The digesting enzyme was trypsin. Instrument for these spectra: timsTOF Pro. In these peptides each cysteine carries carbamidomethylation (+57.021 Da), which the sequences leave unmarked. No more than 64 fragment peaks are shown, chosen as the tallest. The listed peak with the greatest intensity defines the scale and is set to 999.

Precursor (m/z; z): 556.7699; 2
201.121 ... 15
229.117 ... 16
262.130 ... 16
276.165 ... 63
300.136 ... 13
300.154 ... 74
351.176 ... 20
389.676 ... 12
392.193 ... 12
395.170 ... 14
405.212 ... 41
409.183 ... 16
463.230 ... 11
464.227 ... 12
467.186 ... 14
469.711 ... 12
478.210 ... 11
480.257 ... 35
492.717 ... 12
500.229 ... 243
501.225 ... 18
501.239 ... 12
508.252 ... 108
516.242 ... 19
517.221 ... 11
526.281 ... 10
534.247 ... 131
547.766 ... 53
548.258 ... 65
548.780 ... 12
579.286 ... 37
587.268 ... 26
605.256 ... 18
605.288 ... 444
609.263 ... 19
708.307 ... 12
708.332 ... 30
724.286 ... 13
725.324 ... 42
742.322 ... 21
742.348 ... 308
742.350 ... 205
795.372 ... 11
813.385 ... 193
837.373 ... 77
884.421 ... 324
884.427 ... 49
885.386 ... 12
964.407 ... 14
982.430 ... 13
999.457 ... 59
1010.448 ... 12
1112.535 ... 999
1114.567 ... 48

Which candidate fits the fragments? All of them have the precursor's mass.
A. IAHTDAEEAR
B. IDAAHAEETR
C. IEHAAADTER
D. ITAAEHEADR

Answer: B

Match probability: 0.99
Identified fragments:
* 276.165 = y2 +TR
* 405.212 = y3 +E
* 534.247 = y4 +E
* 605.288 = y5 +A
* 742.348 = y6 +H
* 813.385 = y7 +A
* 884.421 = y8 +A
* 999.457 = y9 +D
* 500.229 = y9 2+
* 229.117 = b2 +ID
* 300.154 = b3 +A
* 508.252 = b5 +AH
* 579.286 = b6 +A
* 708.332 = b7 +E
* 837.373 = b8 +E
* 469.711 = b9 2+ +T
* 516.242 = y4-H2O
* 517.221 = y4-NH3
* 587.268 = y5-H2O
* 725.324 = y6-NH3
* 795.372 = y7-H2O
* 982.430 = y9-NH3
* 201.121 = a2
* 480.257 = a5
* 547.766 = precursor-H2O 2+
* 548.258 = precursor-NH3 2+
* 1112.535 = precursor
* 351.176 = int AAHA
* 409.183 = int AHAE
* 467.186 = int HAEE